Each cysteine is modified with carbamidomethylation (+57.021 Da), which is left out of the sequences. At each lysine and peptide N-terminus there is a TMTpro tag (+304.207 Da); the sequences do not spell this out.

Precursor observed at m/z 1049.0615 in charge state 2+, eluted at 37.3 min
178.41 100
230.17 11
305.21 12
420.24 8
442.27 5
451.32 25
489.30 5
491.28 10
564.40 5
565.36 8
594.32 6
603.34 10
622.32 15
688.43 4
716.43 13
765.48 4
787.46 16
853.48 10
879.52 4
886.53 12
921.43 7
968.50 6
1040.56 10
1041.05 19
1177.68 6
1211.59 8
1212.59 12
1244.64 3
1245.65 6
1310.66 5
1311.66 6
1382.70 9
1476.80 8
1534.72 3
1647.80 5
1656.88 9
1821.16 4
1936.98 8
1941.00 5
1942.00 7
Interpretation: PSNLAVNEDCELK
Conf.: 99%
Mods: only the fixed ones; Calculated monoisotopic mass: 2096.1069 Da; Intensity explained: 33%; Bonds covered: 9 of 12; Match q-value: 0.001; From protein: Mitogen-activated protein kinase 14 (MAPK14, Q16539); Residues: 153-165
Explained peaks:
* 451.32 = y1
* 787.46 = b5
* 716.43 = b4
* 886.53 = b6
* 305.21 = intact tag
* 853.48 = y4
* 603.34 = b3
* 1211.59 = y7
* 1311.66 = y8 M+1
* 968.50 = y5
* 564.40 = y2
* 1310.66 = y8
* 489.30 = b2
* 688.43 = a4
* 1244.64 = b9

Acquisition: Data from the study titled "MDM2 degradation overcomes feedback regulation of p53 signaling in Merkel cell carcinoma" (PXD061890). The sample was taken from Homo sapiens. Digestion of the proteins employed trypsin. MS2 spectra: HCD, acquired on Orbitrap Fusion Lumos.